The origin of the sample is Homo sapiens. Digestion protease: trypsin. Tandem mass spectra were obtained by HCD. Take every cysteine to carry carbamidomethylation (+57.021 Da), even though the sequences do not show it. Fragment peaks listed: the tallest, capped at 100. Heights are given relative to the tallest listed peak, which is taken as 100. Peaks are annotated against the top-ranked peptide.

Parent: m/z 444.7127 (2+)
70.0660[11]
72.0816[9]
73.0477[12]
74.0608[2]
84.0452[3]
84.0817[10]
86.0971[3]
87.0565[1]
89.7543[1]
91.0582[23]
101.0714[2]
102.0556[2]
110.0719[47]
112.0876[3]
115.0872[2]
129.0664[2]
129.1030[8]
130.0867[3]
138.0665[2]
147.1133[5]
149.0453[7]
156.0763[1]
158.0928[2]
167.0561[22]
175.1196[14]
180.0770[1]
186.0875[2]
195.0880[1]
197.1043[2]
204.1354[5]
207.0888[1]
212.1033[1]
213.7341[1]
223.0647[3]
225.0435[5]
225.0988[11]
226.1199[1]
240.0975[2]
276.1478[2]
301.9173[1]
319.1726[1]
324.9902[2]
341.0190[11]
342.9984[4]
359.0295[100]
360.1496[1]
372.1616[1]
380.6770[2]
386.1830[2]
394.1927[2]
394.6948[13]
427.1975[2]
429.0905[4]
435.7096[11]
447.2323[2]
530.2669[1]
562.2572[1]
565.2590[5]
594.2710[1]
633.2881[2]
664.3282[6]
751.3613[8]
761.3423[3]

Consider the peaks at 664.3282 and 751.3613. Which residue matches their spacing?
Difference 87.0331, in line with serine (S) (residue mass 87.0320).

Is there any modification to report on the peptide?
The answer is no.

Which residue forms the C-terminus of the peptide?
Arginine, written R.

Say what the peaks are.
| m/z | ion |
|---|---|
| 175.1196 | y1 +R |
| 565.2590 | y5 |
| 664.3282 | y6 +V |
| 751.3613 | y7 +S |
| 225.0988 | b2 +HS |
| 158.0928 | y1-NH3 |
| 360.1496 | y3-NH3 |
| 207.0888 | b2-H2O |
| 197.1043 | a2 |
| 435.7096 | precursor-H2O^2 |
| 72.0816 | imm V |
| 74.0608 | imm T |
| 110.0719 | imm H |
| 112.0876 | imm R-NH3 |

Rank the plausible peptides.
HSVSTSDR - high

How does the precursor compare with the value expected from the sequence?
+1.3 ppm, based on a calculated m/z of 444.7121.